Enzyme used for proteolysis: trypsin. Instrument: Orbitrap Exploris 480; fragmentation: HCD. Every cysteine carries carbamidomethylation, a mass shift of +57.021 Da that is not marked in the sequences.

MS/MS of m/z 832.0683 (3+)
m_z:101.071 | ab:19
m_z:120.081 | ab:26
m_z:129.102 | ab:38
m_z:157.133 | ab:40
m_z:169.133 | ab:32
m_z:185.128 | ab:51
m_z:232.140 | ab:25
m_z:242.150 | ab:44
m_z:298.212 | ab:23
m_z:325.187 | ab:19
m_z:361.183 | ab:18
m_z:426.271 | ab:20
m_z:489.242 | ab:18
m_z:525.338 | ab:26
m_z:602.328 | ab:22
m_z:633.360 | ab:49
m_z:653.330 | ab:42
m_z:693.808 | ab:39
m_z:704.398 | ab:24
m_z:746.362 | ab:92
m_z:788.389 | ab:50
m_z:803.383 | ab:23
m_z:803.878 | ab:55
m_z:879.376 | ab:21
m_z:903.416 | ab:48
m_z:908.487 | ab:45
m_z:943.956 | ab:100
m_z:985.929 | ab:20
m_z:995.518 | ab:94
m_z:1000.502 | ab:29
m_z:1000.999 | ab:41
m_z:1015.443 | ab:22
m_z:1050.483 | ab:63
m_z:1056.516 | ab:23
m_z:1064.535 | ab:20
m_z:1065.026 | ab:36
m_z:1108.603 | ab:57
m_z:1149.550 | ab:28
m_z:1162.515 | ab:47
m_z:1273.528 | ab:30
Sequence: KQQEEENEGSNILSGFAPEFLK
Est. probability: 0.90
Other contenders: nothing close
Modifications: none
Formula: C109H168N28O39
Precursor mass error: -7.7 ppm
Matched intensity: 28%
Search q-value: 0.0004
Termini: one end was not made by the enzyme
Order not shown by the fragments: K1-N11, G15-F16, P18-K22
Peak assignments:
101.071 → Imm-Q
120.081 → b2-H2O++
129.102 → y1-H2O
633.360 → y5
693.808 → b12++
704.398 → y6
908.487 → y8
995.518 → y9
1108.603 → y10
1273.528 → b11